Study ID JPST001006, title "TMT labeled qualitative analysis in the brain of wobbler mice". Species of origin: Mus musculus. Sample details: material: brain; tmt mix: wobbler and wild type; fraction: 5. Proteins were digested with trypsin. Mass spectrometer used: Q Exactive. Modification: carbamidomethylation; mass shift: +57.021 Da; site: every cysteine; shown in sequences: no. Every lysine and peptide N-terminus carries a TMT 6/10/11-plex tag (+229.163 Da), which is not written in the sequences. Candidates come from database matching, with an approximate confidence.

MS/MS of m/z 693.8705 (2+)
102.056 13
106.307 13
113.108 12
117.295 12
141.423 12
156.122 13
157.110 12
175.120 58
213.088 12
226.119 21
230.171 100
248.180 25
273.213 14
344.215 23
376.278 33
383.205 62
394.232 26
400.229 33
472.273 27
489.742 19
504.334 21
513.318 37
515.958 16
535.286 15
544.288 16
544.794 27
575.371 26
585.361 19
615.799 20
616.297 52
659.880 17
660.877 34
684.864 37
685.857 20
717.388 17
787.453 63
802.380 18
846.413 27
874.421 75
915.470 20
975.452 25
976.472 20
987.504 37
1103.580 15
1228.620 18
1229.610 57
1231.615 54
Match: NQLCEIPQR
Estimated confidence: 99%
Theoretical neutral mass: 1385.7288 Da | Mass error: -1.7 ppm | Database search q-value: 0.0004 | Protein: Leucine-rich repeat-containing protein 40 (Lrrc40, Q9CRC8) | Protein's organism: Mus musculus | Observed mass: 1385.726 Da | Residues whose order the peaks leave open: C4-E5, P7-Q8
Matched peaks:
whole tag: 230.171
b5+: 874.421
y3-NH3+: 383.205
y1+: 175.120
b6+: 987.504
precursor-H2O++: 684.864
y4+: 513.318
y3+: 400.229
b2+: 472.273
b1+: 344.215
y7+: 915.470
b3+: 585.361
y6+: 802.380
imm E: 102.056
y1-H2O+: 157.110